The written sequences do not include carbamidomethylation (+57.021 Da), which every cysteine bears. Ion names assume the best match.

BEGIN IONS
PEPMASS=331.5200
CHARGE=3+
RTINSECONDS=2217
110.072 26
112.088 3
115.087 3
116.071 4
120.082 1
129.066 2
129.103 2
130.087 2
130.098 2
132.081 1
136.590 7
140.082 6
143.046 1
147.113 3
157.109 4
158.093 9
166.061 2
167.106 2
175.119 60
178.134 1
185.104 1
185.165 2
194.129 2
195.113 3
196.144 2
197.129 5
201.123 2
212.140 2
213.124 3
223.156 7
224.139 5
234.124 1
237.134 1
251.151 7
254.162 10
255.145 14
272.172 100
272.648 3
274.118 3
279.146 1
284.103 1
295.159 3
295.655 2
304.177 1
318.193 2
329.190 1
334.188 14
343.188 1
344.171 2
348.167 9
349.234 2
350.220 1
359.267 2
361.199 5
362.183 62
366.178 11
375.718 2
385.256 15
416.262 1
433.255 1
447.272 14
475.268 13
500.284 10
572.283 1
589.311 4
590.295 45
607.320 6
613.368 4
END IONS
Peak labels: 272.172 = y2, 362.183 = b3-NH3, 175.119 = y1, 590.295 = b5-NH3, 110.072 = immonium H, 385.256 = y3, 255.145 = y2-NH3, 475.268 = b4-NH3, 366.178 = internal HID, 254.162 = y2-H2O, 500.284 = y4, 158.093 = y1-NH3, 136.590 = y2++, 223.156 = internal IH-CO, 251.151 = internal IH, 607.320 = b5, 361.199 = b3-H2O, 224.139 = b2-H2O, 613.368 = y5, 157.109 = y1-H2O, 589.311 = b5-H2O, 112.088 = immonium R-NH3, 295.159 = b5-H2O++, 375.718 = y6++
Top hit: QIHIDIPR isolated at M+1, probability 0.80; or Q[+0.9840]IHIDIPR, probability 0.05
A deamidated peptide is hard to tell from a heavier isotope of the unmodified one.

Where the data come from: Sample source (organism): Homo sapiens. Digestion enzyme: trypsin. Ions fragmented via HCD.